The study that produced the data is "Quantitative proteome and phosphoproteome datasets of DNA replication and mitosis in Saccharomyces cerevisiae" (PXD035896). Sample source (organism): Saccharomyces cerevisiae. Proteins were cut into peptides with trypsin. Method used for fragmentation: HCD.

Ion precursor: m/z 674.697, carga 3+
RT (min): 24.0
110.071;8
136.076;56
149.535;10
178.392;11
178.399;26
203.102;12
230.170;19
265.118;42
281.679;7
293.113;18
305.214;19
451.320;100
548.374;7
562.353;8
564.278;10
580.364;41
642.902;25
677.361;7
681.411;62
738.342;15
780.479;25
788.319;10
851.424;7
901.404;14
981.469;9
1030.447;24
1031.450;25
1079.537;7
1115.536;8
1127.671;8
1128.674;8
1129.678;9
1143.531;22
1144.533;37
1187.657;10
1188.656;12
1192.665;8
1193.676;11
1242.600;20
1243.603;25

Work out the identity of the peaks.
[(451.320, "y1 +K(tmtpro)"), (580.364, "y2 +E"), (681.411, "y3 +T"), (780.479, "y4 +V"), (293.113, "b2 +YE"), (788.319, "b7"), (901.404, "b8 +I"), (1030.447, "b9 +E"), (1143.531, "b10 +L"), (1242.600, "b11 +V"), (562.353, "y2-H2O"), (281.679, "y2-H2O^2+"), (265.118, "a2"), (1115.536, "a10"), (564.278, "internal PSHIE"), (677.361, "internal PSHIEL"), (110.071, "H immonium"), (136.076, "Y immonium"), (305.214, "cleaved tag"), (1031.450, "b9 iso1"), (1243.603, "b11 iso1")]

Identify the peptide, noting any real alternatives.
YESSPSHIELVVTEK(tmtpro)
Estimated confidence: 99%

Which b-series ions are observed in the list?
b2, b7, b8, b9, b10 and b11.

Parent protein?
Large ribosomal subunit protein uL22A (RPL17A, P05740), residues 139 to 153 (shared; other genes: 1).